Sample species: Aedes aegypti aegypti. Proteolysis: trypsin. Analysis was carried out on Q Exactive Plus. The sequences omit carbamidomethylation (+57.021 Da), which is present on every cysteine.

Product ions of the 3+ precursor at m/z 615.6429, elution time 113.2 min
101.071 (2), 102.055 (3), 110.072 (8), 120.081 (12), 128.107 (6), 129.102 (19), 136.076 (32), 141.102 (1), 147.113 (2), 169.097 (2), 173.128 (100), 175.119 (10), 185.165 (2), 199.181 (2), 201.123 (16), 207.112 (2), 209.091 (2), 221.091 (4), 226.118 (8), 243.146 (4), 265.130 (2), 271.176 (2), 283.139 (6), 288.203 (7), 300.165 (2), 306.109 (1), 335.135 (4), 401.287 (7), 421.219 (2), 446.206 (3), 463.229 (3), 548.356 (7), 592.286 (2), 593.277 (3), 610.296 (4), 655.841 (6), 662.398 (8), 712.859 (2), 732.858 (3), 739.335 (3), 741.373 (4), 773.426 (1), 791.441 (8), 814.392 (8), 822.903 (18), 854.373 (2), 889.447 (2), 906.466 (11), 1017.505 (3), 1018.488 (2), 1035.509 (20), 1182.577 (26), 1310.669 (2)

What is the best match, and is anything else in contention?
1. SIYGNKFEDENFILR (prob. 99%)

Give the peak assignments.
imm(E) at 102.055, imm(F) at 120.081, imm(Y) at 136.076, a2 at 173.128, y1 at 175.119, b2 at 201.123, internal-YG at 221.091, internal-NK at 243.146, y2-NH3 at 271.176, y2 at 288.203, internal-GNK at 300.165, internal-YGN at 335.135, y3 at 401.287, internal-YGNK at 463.229, y4 at 548.356, y10++ at 655.841, y5 at 662.398, y11++ at 712.859, y12-NH3++ at 732.858, y12++ at 741.373, y6-H2O at 773.426, y6 at 791.441, y13-NH3++ at 814.392, y13++ at 822.903, y7-NH3 at 889.447, y7 at 906.466, y8-H2O at 1017.505, y8-NH3 at 1018.488, y8 at 1035.509, y9 at 1182.577, y10 at 1310.669

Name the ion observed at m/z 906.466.
m/z 906.466, ion y7, the last 7 residues (DENFILR), charge 1+.